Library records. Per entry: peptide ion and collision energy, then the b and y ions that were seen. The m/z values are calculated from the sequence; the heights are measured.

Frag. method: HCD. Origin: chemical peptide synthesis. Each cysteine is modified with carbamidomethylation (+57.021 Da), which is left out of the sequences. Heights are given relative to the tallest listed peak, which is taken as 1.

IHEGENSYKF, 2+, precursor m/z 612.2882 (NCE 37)
x=166.086 y=0.07 y1
x=251.150 y=1.00 b2
x=294.181 y=0.51 y2
x=380.193 y=0.39 b3
x=384.170 y=0.02 b7++
x=437.214 y=0.05 b4
x=457.245 y=0.07 y3
x=544.277 y=0.04 y4
x=555.746 y=0.20 y9++
x=566.257 y=0.13 b5
x=658.320 y=0.04 y5
x=680.300 y=0.16 b6
x=767.332 y=0.20 b7
x=787.362 y=0.02 y6
x=844.384 y=0.13 y7
x=930.395 y=0.06 b8
x=973.426 y=0.24 y8
x=1110.485 y=0.04 y9

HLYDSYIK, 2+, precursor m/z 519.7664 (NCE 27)
x=147.113 y=0.43 y1
x=251.150 y=0.85 b2
x=260.197 y=0.18 y2
x=414.214 y=0.06 b3
x=423.260 y=0.04 y3
x=510.292 y=0.29 y4
x=529.241 y=0.21 b4
x=616.273 y=0.17 b5
x=625.319 y=0.07 y5
x=779.336 y=0.46 b6
x=788.383 y=1.00 y6
x=892.420 y=0.24 b7
x=901.467 y=0.51 y7

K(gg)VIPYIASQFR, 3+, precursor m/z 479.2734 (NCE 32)
x=175.119 y=0.07 y1
x=276.679 y=0.01 b4++
x=322.187 y=0.07 y2
x=342.214 y=0.06 b2
x=450.246 y=0.10 y3
x=455.298 y=0.29 b3
x=491.261 y=0.01 y8++
x=537.278 y=0.47 y4
x=552.350 y=0.11 b4
x=608.315 y=1.00 y5
x=715.414 y=0.56 b5
x=721.399 y=0.20 y6
x=828.498 y=0.07 b6
x=884.462 y=0.03 y7
x=981.515 y=0.03 y8